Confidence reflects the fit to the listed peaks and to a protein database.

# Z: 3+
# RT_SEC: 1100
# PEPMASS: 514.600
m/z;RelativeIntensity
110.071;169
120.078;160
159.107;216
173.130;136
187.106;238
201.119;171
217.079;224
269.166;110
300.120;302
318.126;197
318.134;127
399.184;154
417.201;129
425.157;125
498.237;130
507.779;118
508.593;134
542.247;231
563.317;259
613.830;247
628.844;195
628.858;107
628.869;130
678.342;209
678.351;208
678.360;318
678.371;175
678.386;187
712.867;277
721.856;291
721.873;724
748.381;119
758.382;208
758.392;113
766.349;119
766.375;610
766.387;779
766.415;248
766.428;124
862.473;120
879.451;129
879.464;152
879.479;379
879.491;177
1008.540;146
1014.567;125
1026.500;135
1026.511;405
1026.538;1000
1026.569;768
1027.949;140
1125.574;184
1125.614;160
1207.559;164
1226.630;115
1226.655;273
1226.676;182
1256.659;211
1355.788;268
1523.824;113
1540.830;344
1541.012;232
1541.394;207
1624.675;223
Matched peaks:
y8	1026.538
y6	766.387
y12++	721.873
SET-H2O internal	300.120
y12-H2O++	712.867
y10	1226.655
y9++	563.317
y10++	613.830
b2	187.106
SE internal	217.079
y11++	678.351
imm H	110.071
y9	1125.614
imm F	120.078
b4-H2O	399.184
y7	879.464
y8-H2O	1008.540
prec-H2O+++	508.593
PRED internal	498.237
b4	417.201
SET internal	318.134
y6-H2O	748.381
b7-H2O	758.392
y2	269.166
Likeliest peptide: VSETVFLPREDHL (0.99)
Chemical formula: C69H108N18O22; Calculated monoisotopic mass: 1540.7886 Da; Matched intensity: 42%; Protein: HLA class II histocompatibility antigen, DR alpha chain (HLA-DRA, P01903); Organism: Homo sapiens; Measured neutral mass: 1540.778 Da; Order not fixed by the main ion series: P8-D11, H12-L13

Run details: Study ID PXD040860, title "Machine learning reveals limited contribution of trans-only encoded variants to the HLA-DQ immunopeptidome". Species sampled: Homo sapiens. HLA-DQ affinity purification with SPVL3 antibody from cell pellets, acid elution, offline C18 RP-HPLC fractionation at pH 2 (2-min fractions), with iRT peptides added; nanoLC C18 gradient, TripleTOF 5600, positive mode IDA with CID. Sample details: run type: fraction series; strain: IHW09060; material: HLA-homozygous B lymphoblastoid cells; medium: RPMI with 15% fetal bovine serum and sodium pyruvate; extract: HLA-DQ-bound peptides (SPVL3 antibody affinity eluate); fraction: RP-HPLC fraction 22. The peptides were analyzed without enzymatic digestion. MS instrument: TripleTOF 5600.